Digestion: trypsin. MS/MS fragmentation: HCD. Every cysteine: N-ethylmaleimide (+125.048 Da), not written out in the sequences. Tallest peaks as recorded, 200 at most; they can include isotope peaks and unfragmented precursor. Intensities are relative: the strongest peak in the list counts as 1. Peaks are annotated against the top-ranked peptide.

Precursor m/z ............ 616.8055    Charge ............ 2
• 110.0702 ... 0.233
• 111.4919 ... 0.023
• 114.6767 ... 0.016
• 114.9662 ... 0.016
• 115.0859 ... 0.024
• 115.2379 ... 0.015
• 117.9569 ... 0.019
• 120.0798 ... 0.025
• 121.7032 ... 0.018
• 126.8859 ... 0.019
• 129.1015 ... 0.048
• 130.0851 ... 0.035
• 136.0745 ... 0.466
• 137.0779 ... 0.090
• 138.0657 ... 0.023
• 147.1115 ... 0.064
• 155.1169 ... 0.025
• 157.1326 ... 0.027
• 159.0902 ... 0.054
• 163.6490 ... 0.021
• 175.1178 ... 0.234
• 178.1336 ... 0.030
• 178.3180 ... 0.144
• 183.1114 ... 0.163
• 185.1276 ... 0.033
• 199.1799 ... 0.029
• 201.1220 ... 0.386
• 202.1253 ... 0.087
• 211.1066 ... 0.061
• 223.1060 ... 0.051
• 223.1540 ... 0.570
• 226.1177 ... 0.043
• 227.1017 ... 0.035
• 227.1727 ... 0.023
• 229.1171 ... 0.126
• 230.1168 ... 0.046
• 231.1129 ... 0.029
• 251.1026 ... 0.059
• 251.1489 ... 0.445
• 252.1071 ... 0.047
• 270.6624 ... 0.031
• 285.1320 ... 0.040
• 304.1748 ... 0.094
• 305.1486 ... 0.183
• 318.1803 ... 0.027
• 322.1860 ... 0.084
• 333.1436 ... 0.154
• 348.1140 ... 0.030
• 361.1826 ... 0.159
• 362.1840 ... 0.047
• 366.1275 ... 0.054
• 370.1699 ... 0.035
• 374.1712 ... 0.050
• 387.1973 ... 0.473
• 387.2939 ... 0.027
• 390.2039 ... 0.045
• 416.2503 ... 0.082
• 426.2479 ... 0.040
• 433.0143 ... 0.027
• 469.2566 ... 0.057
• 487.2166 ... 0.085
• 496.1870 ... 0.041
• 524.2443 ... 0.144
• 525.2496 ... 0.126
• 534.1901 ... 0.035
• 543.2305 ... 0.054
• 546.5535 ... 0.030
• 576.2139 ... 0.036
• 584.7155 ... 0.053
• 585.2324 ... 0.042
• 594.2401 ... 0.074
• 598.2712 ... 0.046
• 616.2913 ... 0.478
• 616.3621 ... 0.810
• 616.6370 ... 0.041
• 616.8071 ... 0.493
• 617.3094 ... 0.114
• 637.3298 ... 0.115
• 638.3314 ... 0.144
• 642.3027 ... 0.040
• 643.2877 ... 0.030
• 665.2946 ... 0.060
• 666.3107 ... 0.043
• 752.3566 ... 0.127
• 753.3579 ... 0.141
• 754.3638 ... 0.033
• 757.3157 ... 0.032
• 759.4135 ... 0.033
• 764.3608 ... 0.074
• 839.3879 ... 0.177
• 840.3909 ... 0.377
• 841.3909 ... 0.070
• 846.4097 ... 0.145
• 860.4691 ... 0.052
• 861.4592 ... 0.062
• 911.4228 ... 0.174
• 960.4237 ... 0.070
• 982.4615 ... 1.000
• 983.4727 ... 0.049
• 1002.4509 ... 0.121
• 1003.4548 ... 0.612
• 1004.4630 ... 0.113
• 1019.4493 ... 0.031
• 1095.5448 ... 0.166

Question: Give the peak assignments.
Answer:
175.1178	y1 +R
387.1973	y3 +PD
665.2946	y5 +YD
333.1436	y5 2+
764.3608	y6 +V
911.4228	y7 +F
982.4615	y8 +A
1095.5448	y9 +I
251.1489	b2 +HI
322.1860	b3 +A
469.2566	b4 +F
846.4097	b7 +VYD
370.1699	y3-NH3
374.1712	y6-NH3 2+
304.1748	b3-H2O
223.1540	a2
616.8071	p 2+
157.1326	int IA-CO
185.1276	int IA
318.1803	int AFV
110.0702	immonium H
120.0798	immonium F
136.0745	immonium Y
137.0779	immonium Y isotope
617.3094	p 2+ isotope
983.4727	y8 isotope

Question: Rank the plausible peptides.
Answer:
1. HIAFVYDPDR (high)
Another precursor seems to contribute: EVYSDLYGER/2 at m/z 615.78, with b2 229.1171, y3 361.1826, y4 524.2443, b5 594.2401, y5 637.3298, y6 752.3566, y7 839.3879, y8 1002.4509